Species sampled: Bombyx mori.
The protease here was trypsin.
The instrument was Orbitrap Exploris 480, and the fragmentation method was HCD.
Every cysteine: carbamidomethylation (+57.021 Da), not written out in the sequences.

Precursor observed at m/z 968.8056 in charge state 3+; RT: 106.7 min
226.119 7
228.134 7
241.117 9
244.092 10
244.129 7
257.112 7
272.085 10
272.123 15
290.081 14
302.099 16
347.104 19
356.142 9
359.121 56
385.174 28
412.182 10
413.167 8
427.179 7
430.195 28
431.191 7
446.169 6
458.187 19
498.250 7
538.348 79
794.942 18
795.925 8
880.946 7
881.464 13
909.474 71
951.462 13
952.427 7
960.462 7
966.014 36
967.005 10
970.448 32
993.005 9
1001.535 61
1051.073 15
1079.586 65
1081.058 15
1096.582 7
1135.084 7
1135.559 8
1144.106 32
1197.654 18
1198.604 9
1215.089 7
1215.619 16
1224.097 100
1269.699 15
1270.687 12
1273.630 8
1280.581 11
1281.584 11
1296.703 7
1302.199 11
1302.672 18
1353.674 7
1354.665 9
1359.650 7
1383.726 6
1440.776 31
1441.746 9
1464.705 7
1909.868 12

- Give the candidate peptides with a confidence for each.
  DADGVCEGVAIGGDRYPGTTFIDHLLR
Match probability: 99%
Lower-ranked matches: n/a

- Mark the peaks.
  538.348 y4; 1269.699 y11; 794.942 y13^2 +RY; 880.946 y15^2 +GD; 909.474 y16^2 +G; 966.014 y17^2 +I; 1001.535 y18^2 +A; 1051.073 y19^2 +V; 1079.586 y20^2 +G; 1144.106 y21^2 +E; 1224.097 y22^2 +C; 1273.630 y23^2 +V; 1359.650 y25^2 +DG; 302.099 b3 +DAD; 359.121 b4 +G; 458.187 b5 +V; 993.005 y18-17^2; 1135.084 y21-18^2; 1215.089 y22-18^2; 1215.619 y22-17^2; 430.195 a5; 228.134 int. GVA; 244.092 int. ADG; 272.123 int. DGV; 290.081 int. CE; 347.104 int. CEG; 446.169 int. GVCE

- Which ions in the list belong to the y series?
  y4, y11, y13, y15, y16, y17, y18, y19, y20, y21, y22, y23 and y25.

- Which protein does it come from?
  ATP-citrate synthase (A0A8R2R5N8), residues 666 to 692.

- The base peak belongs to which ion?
  The signal at m/z 1224.097 corresponds to y22^2, namely the last 22 residues (CEGVAIGGDRYPGTTFIDHLLR), charge 2+.

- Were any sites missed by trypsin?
  Missed sites: 1, after R15.